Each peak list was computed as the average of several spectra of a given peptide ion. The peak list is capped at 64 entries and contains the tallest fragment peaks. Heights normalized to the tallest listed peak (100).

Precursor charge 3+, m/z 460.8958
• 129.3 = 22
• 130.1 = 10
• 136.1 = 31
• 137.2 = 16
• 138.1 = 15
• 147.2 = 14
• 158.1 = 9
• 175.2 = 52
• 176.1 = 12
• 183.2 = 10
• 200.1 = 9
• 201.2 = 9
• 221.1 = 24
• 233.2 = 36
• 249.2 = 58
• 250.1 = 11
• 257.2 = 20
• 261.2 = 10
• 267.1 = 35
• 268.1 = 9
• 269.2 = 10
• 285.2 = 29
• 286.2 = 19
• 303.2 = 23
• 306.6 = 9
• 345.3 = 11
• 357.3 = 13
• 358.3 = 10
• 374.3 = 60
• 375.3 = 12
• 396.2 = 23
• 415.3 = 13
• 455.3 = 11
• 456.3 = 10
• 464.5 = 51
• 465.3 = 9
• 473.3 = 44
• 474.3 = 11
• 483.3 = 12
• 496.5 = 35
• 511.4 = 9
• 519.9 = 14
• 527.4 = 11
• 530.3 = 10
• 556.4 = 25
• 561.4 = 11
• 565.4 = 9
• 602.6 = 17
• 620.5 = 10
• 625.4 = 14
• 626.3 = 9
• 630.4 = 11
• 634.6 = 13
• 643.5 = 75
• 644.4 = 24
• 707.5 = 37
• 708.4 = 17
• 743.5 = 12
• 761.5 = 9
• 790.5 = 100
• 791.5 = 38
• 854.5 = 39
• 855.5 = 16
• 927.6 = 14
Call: LFEHFSM[+15.9949]VAQR (secure, 99%)
Mods: oxidation on M7 | Calculated mass: 1379.6656 Da | Explained intensity: 33% | Bond coverage: 10 of 10 | Order not fixed by the main ion series: none
Peak labels:
175.2: y1 +R
303.2: y2 +Q
374.3: y3 +A
473.3: y4 +V
620.5: y5 +M[+15.9949]
707.5: y6 +S
854.5: y7 +F
496.5: y8 2+ +H
634.6: y10 2+ +FE
261.2: b2 +LF
527.4: b4 +EH
761.5: b6 +FS
158.1: y1-NH3
357.3: y3-NH3
233.2: a2
375.3: y3 M+1
474.3: y4 M+1
708.4: y6 M+1
855.5: y7 M+1

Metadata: Species of origin: Zea mays. Fragmentation mode: HCD. Low-resolution MS/MS; allow 0.5 m/z on fragment masses.